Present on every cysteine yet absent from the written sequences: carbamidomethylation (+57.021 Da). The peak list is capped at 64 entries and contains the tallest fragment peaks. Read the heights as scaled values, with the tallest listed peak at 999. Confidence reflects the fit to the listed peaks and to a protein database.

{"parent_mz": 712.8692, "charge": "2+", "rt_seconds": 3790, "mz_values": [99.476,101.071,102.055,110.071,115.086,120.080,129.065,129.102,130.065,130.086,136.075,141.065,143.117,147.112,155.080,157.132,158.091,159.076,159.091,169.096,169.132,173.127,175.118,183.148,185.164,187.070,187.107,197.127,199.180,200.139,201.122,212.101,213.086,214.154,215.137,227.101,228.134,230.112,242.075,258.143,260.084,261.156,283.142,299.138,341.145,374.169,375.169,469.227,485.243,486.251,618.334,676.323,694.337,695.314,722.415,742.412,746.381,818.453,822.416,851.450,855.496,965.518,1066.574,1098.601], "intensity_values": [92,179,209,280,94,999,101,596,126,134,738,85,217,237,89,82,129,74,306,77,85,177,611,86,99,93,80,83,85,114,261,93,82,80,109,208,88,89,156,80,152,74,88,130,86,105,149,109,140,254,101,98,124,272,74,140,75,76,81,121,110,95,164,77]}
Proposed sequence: DGSVTFSLGSIDVK
Confidence: good
Chemical formula: C62H101N15O23 | Intensity explained: 27% | Bond coverage: 6 of 13 | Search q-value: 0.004 | Protein match: indole-3-glycerol-phosphate synthase (PHATRDRAFT_48186, B7G698) | Position in protein: 457-470 | Protein's organism: Phaeodactylum tricornutum | Residues the ladder does not order: D1-S3, S7-L8, G9-V13
Labelled peaks: imm. F (120.08), y1-H2O+ (129.10), y1-NH3+ (130.09), y1+ (147.11), b3-H2O+ (242.08), int(SLG) (258.14), b3+ (260.08), b4-H2O+ (341.15), y6+ (618.33), y8+ (818.45), y9+ (965.52), y10+ (1066.57)

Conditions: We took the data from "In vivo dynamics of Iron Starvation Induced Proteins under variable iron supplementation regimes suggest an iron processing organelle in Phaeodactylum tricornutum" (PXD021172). The sample originates from Phaeodactylum tricornutum. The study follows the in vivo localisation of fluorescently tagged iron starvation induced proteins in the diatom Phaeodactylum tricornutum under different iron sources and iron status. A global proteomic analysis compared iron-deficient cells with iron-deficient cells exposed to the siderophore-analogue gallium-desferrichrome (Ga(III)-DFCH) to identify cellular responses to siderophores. Recorded for this sample: material: cells. Proteins were proteolysed with trypsin. Spectrometer: Q Exactive Plus.